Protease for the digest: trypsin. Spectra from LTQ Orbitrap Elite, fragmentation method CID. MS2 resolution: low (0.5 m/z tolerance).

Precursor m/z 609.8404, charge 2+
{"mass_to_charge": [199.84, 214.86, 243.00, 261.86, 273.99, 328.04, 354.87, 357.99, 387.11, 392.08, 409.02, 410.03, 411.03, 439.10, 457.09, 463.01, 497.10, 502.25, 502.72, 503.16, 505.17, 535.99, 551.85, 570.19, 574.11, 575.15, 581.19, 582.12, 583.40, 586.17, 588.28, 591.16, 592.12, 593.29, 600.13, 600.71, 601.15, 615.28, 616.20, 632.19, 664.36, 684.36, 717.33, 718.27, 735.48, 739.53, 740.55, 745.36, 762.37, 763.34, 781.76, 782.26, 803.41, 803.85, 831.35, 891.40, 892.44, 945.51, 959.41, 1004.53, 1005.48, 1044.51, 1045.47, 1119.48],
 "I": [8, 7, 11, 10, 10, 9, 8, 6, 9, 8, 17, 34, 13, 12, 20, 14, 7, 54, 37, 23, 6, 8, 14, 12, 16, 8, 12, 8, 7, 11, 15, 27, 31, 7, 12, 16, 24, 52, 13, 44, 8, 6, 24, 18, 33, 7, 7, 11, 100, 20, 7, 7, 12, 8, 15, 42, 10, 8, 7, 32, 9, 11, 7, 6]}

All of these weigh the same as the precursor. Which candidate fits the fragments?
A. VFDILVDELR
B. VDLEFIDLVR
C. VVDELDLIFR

Candidate B.

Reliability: high
Peak identities:
mz,ion
273.99,y2
328.04,b3
387.11,y3
439.10,b4-H2O
457.09,b4
502.25,y4
502.72,y8 2+
586.17,b5-H2O
600.71,parent-H2O 2+
615.28,y5
616.20,y5 13C
717.33,b6
745.36,y6-NH3
762.37,y6
763.34,y6 13C
891.40,y7
892.44,y7 13C
945.51,b8
1004.53,y8
1005.48,y8 13C
1044.51,b9
1045.47,b9 13C
1119.48,y9